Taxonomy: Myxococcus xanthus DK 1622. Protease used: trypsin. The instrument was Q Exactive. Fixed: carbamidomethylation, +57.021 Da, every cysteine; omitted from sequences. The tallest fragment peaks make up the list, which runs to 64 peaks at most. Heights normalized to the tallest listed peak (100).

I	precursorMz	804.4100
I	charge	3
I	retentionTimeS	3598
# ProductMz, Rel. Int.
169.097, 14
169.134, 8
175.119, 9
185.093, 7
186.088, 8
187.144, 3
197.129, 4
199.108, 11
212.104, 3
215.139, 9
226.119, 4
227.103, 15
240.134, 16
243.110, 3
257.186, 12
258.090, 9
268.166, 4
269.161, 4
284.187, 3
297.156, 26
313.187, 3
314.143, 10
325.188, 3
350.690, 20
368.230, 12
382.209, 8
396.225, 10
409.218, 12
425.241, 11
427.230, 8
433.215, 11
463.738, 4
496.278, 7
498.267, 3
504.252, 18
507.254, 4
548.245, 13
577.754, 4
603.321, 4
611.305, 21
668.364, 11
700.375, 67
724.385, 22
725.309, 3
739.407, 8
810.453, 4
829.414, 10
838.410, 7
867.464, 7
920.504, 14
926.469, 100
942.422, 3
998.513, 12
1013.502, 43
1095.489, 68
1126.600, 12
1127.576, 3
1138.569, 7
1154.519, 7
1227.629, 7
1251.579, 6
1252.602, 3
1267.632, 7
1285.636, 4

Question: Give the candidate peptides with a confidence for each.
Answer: AGGQLAGLAAGMWTLSPEPVAGSGGR, probability 99%

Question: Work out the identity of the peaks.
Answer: 926.47 y10; 700.38 y8; 1013.50 y11; 350.69 y8^2; 504.25 y6; 227.10 internal PE; 409.22 b5-H2O; 998.51 b12; 433.22 y5; 199.11 internal PE-CO; 829.41 y9; 314.14 b4; 175.12 y1; 215.14 internal TL; 739.41 b9; 186.09 b3; 169.13 internal PV-CO; 427.23 b5; 867.46 b11; 1267.63 b14-H2O; 1227.63 y13; 185.09 internal SP; 197.13 internal PV; 810.45 b10; 507.25 y11^2; 463.74 y10^2; 603.32 y7; 1285.64 b14; 268.17 internal PVA; 187.14 internal TL-CO; 243.11 internal GGQ; 325.19 internal PVAG; 498.27 b6; 313.19 internal QLA

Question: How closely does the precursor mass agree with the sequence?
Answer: With a calculated m/z of 804.4094, the error comes to +0.8 ppm.